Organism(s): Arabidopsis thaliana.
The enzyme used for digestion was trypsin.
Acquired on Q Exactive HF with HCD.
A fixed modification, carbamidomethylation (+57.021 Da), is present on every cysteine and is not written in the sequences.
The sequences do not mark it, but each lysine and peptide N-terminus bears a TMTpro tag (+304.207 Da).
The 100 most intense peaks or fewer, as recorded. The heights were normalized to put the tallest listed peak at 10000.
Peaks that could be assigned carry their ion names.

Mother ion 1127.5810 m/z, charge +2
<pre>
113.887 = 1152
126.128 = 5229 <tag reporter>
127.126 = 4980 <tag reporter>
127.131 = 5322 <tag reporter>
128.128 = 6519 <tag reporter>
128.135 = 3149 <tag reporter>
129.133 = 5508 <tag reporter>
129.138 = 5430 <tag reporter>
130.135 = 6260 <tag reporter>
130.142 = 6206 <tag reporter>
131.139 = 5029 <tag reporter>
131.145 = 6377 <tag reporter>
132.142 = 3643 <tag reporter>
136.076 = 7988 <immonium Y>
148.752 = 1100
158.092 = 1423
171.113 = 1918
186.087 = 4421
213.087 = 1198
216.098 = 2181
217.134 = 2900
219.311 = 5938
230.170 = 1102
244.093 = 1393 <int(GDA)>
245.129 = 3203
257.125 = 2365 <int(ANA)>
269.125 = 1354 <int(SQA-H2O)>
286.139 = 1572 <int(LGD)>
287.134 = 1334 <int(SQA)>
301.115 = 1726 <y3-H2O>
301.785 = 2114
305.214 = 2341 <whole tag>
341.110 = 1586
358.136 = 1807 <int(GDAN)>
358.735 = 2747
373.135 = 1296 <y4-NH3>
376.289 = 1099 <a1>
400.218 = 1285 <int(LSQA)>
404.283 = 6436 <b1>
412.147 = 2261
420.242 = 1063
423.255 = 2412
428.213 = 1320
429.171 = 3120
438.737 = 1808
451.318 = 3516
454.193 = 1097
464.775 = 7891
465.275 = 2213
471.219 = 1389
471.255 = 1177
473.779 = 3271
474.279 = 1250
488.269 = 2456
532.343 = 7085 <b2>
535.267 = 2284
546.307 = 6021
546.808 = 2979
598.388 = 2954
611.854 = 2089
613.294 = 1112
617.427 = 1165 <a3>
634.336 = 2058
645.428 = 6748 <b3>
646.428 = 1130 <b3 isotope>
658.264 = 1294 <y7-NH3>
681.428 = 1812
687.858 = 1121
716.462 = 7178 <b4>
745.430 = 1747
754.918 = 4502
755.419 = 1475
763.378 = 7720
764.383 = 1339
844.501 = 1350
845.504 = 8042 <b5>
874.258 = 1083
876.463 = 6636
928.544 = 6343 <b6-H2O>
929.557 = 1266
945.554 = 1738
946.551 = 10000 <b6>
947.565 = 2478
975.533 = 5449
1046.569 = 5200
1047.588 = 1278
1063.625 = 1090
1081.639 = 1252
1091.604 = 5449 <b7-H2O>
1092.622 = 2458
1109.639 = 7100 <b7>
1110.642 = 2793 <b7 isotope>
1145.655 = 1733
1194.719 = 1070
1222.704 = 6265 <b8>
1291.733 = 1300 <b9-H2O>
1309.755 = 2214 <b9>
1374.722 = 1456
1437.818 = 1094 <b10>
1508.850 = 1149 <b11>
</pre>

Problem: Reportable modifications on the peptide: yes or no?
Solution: No, none to report.

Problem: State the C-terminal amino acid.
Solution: D, that is, aspartate.

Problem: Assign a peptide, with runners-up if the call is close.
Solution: VQLAETYLSQAALGDANAD
Probability: 99%

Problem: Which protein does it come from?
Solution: Ribulose bisphosphate carboxylase/oxygenase activase, chloroplastic (RCA, P10896), residues 410 to 428; it is shared, with other genes numbering 1.

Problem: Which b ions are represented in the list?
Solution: b1, b2, b3, b4, b5, b6, b7, b8, b9, b10 and b11.

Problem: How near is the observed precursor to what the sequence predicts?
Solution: The calculated m/z is 1127.5797, so the error is +1.1 ppm.